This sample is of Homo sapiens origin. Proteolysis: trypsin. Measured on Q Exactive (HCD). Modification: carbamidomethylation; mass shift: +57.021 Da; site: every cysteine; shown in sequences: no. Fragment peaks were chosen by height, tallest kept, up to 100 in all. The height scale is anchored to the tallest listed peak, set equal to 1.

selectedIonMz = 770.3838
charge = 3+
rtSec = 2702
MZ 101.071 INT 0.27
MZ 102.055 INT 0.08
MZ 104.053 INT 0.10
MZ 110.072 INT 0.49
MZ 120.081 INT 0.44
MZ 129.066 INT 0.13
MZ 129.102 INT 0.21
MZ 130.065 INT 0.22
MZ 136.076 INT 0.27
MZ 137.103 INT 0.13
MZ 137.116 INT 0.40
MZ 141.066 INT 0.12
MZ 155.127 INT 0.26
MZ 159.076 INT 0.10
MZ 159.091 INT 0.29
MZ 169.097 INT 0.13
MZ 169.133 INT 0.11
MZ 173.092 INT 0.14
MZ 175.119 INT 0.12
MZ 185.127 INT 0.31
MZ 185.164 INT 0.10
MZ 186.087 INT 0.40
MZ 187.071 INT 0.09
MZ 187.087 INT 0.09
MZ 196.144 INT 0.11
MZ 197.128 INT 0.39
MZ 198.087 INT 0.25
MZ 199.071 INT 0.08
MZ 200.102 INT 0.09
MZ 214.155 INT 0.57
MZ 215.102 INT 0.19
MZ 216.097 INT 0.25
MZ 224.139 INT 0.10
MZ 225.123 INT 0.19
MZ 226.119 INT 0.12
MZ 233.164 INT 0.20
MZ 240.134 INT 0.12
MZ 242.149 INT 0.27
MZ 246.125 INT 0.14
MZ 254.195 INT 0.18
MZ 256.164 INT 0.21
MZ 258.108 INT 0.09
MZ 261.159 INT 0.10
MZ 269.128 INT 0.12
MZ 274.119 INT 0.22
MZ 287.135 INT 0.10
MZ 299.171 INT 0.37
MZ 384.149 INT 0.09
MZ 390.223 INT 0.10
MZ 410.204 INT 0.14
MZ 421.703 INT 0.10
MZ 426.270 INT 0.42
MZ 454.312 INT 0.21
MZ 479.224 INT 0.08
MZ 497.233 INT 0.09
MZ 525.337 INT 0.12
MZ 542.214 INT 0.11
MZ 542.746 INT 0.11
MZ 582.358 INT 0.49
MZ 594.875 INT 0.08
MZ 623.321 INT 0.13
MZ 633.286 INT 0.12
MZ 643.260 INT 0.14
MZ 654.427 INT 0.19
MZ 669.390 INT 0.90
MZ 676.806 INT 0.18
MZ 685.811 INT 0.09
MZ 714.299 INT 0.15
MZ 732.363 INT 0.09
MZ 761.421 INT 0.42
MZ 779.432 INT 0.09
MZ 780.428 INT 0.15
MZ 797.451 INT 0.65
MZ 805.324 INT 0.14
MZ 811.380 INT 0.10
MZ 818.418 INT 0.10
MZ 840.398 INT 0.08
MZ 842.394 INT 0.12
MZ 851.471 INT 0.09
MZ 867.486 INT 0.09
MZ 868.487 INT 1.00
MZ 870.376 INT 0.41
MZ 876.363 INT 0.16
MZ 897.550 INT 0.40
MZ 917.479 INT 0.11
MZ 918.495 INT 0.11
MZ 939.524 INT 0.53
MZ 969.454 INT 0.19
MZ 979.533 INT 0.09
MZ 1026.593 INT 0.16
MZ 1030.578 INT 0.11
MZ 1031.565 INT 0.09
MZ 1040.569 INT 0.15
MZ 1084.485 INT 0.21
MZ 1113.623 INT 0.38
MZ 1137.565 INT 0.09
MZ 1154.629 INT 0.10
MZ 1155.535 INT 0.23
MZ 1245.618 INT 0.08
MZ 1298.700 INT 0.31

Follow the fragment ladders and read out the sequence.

Neutral mass 2308.130 Da (precursor m/z 770.3838, 3+).

Start at 19.018 (water plus a proton) and follow the y series from the C-terminus:
y1 185.127: +166.109 = R(+10.01)
y2 256.164: +71.037 = A
y4 426.270: +170.106 = a gap that fits A + V, or G + L/I (order open)
y5 525.337: +99.067 = V
y6 582.358: +57.021 = G
y7 669.390: +87.032 = S
y8 797.451: +128.061 = Q
y9 868.487: +71.036 = A
y10 939.524: +71.037 = A
y11 1040.569: +101.045 = T
y12 1154.629: +114.060 = N
Mass difference, last y ion to MH+: 1154.51 = a gap, left open

b series from the N-terminal end, starting value H+ (1.007):
b2 274.119: +273.112 = a gap that fits C(+57.02) + L/I, or S + W (order open)
b4 542.214: +268.095 = a gap that fits H + M (order open)
b5 643.260: +101.046 = T
b6 714.299: +71.039 = A
b? 969.454: +255.155 = a gap that fits R + V (order open)
b? 1084.485: +115.031 = D
b? 1155.535: +71.050 = A

From these steps alone: [gap 273.112][gap 268.095]TA[gap 255.155]DANTAAQSGV[gap 170.106]AR[Label:13C(6)15N(4)].

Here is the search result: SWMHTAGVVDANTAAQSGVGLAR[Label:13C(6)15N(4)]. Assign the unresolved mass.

Gap 273.112 -> SW (273.111)
Gap 268.095 -> MH (268.099)
Gap 255.155 -> GVV (255.158)
Gap 170.106 -> GL (170.106)
Calculated mass 2308.126 Da; observed 2308.130 Da.

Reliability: confident
Peaks accounted for: 101.07 is imm Q, 104.05 is imm M, 110.07 is imm H, 129.07 is internal-AG, 159.08 is internal-DA-CO, 159.09 is imm W, 173.09 is internal-TA, 185.13 is y1, 186.09 is internal-AN, 187.07 is internal-DA, 198.09 is internal-NT-H2O, 200.10 is internal-AQ, 215.10 is internal-VD, 216.10 is internal-NT, 242.15 is internal-GLA, 246.13 is a2, 256.16 is y2, 274.12 is b2, 287.14 is internal-ANT, 390.22 is y8-H2O++, 426.27 is y4, 525.34 is y5, 542.21 is b4, 542.75 is b10++, 582.36 is y6, 643.26 is b5, 669.39 is y7, 676.81 is b13-H2O++, 685.81 is b13++, 714.30 is b6, 779.43 is y8-H2O, 780.43 is y8-NH3, 797.45 is y8, 851.47 is y9-NH3, 868.49 is y9, 939.52 is y10, 969.45 is b9, 1040.57 is y11, 1084.49 is b10, 1154.63 is y12, 1155.54 is b11